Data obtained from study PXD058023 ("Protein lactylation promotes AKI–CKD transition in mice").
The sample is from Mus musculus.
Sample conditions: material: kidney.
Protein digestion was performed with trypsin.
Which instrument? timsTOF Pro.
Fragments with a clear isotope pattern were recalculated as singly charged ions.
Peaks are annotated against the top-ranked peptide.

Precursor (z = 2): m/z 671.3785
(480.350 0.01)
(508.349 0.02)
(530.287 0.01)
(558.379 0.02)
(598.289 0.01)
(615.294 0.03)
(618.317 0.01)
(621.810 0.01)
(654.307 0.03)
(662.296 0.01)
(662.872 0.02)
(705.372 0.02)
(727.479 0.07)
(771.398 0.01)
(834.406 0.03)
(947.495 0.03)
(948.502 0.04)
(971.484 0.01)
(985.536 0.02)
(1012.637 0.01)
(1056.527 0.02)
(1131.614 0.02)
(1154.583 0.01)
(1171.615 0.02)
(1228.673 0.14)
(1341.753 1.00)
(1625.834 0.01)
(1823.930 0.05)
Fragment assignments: 480.35 = a5, 508.35 = b5, 662.87 = p-17^2, 705.37 = y5, 834.41 = y6, 947.50 = y7, 948.50 = y7 13C, 1131.61 = y9, 1228.67 = y10, 1341.75 = p
ID: LPALLEK(+86.04)NAMR
Estimated confidence: good
Runners-up: -
Elemental formula: C59H104N16O17S
Precursor mass error: -4.6 ppm
Backbone bonds with an ion: 5 of 10
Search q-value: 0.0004
Observed mass: 1340.742 Da
Order not shown by the fragments: A3-L4, K7-R11